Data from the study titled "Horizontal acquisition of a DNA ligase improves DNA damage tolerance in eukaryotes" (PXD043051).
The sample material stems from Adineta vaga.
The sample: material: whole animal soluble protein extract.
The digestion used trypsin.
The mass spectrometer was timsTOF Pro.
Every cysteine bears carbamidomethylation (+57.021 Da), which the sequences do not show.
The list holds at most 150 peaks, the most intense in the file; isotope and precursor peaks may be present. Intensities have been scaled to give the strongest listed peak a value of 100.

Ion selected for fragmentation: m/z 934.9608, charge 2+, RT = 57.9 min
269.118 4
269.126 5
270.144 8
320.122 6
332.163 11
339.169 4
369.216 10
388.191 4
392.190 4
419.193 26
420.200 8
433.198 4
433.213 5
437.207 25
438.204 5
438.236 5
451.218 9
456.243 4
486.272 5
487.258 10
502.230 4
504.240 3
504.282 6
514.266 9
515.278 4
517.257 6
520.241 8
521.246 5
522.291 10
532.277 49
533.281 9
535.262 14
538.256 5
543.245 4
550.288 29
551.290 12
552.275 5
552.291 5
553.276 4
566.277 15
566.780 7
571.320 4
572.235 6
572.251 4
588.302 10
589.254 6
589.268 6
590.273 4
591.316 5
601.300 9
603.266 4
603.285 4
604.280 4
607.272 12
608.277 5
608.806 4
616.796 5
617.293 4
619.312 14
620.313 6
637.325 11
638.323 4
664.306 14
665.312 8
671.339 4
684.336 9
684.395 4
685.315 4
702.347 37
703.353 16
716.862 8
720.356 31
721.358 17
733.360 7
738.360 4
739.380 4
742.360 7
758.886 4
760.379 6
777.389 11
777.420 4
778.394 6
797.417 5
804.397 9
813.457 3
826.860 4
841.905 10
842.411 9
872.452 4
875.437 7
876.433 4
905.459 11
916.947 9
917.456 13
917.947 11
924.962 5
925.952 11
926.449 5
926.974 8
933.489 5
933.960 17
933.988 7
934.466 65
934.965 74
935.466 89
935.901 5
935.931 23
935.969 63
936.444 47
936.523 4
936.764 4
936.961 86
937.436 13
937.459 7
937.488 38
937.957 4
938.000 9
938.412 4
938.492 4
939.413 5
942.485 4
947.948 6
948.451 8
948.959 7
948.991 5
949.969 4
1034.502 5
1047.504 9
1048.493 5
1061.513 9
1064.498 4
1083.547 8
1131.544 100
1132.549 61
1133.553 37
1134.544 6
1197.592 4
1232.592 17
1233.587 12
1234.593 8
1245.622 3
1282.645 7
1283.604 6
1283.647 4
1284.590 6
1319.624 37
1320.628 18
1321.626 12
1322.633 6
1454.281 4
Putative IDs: {"VSYSISTPEQIETGMAR": 0.99}
Modifications: none; Chemical formula: C79H129N21O29S; Matched intensity: 41%; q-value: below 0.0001; Measured neutral mass: 1867.907 Da; Order taken from the database: V1-S2, T13-R17
Fragment assignments: 332.163: b3-H2O; 419.193: b4-H2O; 420.200: b4-H2O isotope; 437.207: b4; 451.218: internal-SYSI; 517.257: y5-H2O; 522.291: a5; 532.277: b5-H2O; 533.281: b5-H2O isotope; 535.262: y5; 550.288: b5; 551.290: b5 isotope; 552.291: b5 2nd isotope; 566.277: y10++; 566.780: y10++ isotope; 616.796: y11++; 617.293: y11++ isotope; 619.312: b6-H2O; 620.313: b6-H2O isotope; 637.325: b6; 638.323: b6 isotope; 664.306: y6; 665.312: y6 isotope; 716.862: y13++; 720.356: b7-H2O; 721.358: b7-H2O isotope; 738.360: b7; 760.379: y14++; 777.389: y7; 778.394: y7 isotope; 841.905: y15++; 842.411: y15++ isotope; 905.459: y8; 925.952: p-H2O++; 926.449: p-H2O++ isotope; 1034.502: y9; 1131.544: y10; 1132.549: y10 isotope; 1133.553: y10 2nd isotope; 1232.592: y11; 1233.587: y11 isotope; 1234.593: y11 2nd isotope; 1319.624: y12; 1320.628: y12 isotope; 1321.626: y12 2nd isotope; 1322.633: y12 3rd isotope